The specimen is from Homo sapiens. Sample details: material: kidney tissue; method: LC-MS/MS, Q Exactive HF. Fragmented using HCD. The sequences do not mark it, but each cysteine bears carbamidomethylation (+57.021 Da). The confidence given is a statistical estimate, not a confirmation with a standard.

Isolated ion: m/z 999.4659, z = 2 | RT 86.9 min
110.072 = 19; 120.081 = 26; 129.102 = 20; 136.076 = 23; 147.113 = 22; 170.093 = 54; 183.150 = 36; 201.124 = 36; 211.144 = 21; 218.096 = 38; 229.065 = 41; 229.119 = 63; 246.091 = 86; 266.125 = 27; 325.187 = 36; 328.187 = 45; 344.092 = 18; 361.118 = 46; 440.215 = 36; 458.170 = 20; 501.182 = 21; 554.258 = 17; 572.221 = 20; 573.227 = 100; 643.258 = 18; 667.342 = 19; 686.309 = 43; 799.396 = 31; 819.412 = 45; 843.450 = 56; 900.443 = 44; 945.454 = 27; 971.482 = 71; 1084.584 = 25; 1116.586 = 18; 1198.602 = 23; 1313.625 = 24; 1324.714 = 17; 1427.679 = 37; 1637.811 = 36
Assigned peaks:
573.227	y(5)
246.091	b(2)
971.482	y(9)
361.118	b(3)
819.412	y(15)^2+
900.443	y(8)
686.309	y(6)
229.065	b(2)-NH3
218.096	a(2)
1427.679	y(13)
440.215	int. DPLN
183.150	int. PL-CO
1637.811	y(15)
325.187	int. PLN
799.396	y(7)
266.125	int. HQ
1313.625	y(12)
1198.602	y(11)
211.144	int. PL
458.170	b(4)
667.342	int. PLNDNI
110.072	H immonium
344.092	b(3)-NH3
554.258	int. PLNDN
Assignment: NMDPLNDNIATLLHQSSD [almost certain, 99%]
Mods: none; Bonds covered: 11 of 17; Neutral mass: 1996.917 Da; Order not shown by the fragments: N1-M2, N8-I9, H14-D18